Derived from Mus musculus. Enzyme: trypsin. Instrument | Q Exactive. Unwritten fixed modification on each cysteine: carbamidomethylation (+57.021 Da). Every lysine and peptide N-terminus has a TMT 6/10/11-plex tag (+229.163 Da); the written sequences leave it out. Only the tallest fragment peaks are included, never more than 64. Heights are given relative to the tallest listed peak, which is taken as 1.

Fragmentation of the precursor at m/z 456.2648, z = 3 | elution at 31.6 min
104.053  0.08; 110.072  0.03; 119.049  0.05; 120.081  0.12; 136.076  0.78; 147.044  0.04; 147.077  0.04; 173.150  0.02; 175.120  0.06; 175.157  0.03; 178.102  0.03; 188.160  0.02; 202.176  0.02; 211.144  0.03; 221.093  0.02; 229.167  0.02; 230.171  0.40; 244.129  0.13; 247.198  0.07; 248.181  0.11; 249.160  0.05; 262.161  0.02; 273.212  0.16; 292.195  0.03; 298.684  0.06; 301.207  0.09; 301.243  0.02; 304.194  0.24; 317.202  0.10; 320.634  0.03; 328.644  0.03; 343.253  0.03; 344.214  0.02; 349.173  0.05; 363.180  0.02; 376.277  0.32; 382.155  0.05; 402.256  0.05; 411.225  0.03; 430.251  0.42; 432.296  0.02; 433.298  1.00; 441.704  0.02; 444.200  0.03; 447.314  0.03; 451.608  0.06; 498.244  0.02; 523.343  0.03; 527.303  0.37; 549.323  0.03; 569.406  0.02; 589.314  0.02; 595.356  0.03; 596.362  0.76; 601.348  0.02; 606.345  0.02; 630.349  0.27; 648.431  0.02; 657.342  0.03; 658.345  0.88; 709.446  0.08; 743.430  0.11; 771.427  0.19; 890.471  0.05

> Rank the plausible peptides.
1. AEPMIYGK (99%)

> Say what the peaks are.
imm(M) = 104.05 | imm(Y) = 136.08 | int(YG) = 221.09 | intact tag = 230.17 | a1 = 273.21 | y3^2 = 298.68 | b1 = 301.21 | y1 = 376.28 | a2 = 402.26 | b2 = 430.25 | y2 = 433.30 | b3 = 527.30 | y3 = 596.36 | a4 = 630.35 | b4 = 658.35 | y4 = 709.45 | a5 = 743.43 | b5 = 771.43

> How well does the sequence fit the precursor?
The theoretical m/z is 456.2650, which gives an error of -0.5 ppm.

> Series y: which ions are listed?
y1, y2, y3 and y4.

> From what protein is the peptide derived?
G protein-regulated inducer of neurite outgrowth 1 (Gprin1, Q3UNH4), residues 138 to 145.